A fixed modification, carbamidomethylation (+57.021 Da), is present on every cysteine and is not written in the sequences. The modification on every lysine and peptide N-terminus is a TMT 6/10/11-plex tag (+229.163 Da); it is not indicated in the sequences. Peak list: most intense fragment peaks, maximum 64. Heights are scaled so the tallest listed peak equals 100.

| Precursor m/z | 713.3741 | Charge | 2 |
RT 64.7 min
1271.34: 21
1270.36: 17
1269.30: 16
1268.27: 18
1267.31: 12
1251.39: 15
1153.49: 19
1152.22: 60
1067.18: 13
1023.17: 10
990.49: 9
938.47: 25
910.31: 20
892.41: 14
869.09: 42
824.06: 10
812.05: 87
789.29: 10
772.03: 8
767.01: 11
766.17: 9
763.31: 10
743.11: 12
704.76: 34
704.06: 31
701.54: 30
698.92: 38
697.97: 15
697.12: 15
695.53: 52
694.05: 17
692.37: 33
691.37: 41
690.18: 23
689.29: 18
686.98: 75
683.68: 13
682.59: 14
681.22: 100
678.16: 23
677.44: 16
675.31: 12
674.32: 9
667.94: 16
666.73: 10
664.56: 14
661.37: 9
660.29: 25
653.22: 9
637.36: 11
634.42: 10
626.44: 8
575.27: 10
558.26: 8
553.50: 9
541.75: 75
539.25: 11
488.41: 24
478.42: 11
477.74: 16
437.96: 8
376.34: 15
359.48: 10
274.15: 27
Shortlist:
#1 EESFTSLEVR (high)
Precursor mass error: -1.0 ppm | Matched intensity: 11% | Backbone bonds with an ion: 4 of 9 | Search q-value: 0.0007 | Organism: Homo sapiens | Precursor neutral mass: 1424.734 Da
Explained peaks:
* 274.15 = y2
* 488.41 = b2
* 575.27 = b3
* 704.76 = prec-H2O(2+)
* 892.41 = b6-H2O
* 910.31 = b6
* 938.47 = y8

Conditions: Taxonomy: Homo sapiens. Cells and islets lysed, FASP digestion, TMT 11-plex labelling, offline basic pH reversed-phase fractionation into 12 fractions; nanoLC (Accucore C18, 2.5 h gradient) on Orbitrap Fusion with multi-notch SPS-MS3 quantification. Conditions of this sample: run type: fraction series; material: hiPSC-derived pancreatic endocrine cells and adult pancreatic islets (mixed in TMT pool); extract: basic pH reversed-phase peptide fraction. The proteins were cleaved with trypsin. Instrument: Orbitrap Fusion (fragmentation by CID). Low-resolution MS/MS; allow 0.5 m/z on fragment masses.